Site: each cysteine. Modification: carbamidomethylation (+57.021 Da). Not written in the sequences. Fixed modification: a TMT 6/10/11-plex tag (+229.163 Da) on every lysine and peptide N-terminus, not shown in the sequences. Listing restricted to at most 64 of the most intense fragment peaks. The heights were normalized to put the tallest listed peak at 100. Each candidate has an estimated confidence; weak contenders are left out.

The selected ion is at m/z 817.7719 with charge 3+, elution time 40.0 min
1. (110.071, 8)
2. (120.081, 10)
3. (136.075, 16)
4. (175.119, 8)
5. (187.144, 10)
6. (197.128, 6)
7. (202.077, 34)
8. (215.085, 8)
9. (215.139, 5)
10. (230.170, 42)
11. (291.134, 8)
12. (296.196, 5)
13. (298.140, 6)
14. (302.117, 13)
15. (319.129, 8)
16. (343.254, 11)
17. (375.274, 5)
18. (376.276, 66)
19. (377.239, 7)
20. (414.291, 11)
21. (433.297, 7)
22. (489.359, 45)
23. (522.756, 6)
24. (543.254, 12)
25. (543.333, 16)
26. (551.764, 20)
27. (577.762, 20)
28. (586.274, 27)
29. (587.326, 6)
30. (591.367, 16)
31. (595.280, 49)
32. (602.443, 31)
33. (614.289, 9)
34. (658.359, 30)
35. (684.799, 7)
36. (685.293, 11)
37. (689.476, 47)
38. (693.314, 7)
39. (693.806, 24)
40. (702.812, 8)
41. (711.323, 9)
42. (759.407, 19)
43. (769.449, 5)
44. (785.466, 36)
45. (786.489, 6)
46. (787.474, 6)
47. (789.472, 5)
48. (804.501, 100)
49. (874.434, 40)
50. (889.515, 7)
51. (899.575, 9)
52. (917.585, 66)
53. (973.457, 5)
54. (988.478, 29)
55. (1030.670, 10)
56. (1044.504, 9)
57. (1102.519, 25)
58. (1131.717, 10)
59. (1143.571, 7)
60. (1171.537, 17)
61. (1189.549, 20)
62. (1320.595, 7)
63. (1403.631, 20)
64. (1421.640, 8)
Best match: LAEDTDNNSMTILN[+0.9840]SLLK - 0.99
Monoisotopic mass: 2450.2980 Da | Precursor error: -1.7 ppm | Share of listed intensity explained: 61% | Cleavages seen: 17 of 17 | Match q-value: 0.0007 | Measured neutral mass: 2450.294 Da | Stretches of unproven order: none
Assigned peaks: y1 = 376.276; y2 = 489.359; y3 = 602.443; y4 = 689.476; y5 = 804.501; y6 = 917.585; y7 = 1030.670; y8 = 1131.717; b1 = 343.254; b2 = 414.291; b3 = 543.333; b4 = 658.359; b5 = 759.407; b6 = 874.434; b7 = 988.478; b8 = 1102.519; b9 = 1189.549; b10 = 1320.595; b11 = 1421.640; y5-H2O = 786.489; y5-NH3 = 787.474; y6-H2O = 899.575; b9-H2O = 1171.537; b11-H2O = 1403.631; internal-TI-CO = 187.144; internal-TI-H2O = 197.128; internal-TI = 215.139; whole tag = 230.170

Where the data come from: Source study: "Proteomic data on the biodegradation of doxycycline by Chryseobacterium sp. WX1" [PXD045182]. This sample is of Chryseobacterium sp. P567 origin. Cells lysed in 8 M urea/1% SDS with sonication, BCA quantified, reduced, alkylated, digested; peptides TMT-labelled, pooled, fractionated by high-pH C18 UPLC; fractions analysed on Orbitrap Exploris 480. The sample: strain: WX1; material: cells; time: 24 h; medium: doxycycline degradation medium. enzyme=trypsin. Instrument used: Orbitrap Exploris 480. Fragmentation used: HCD.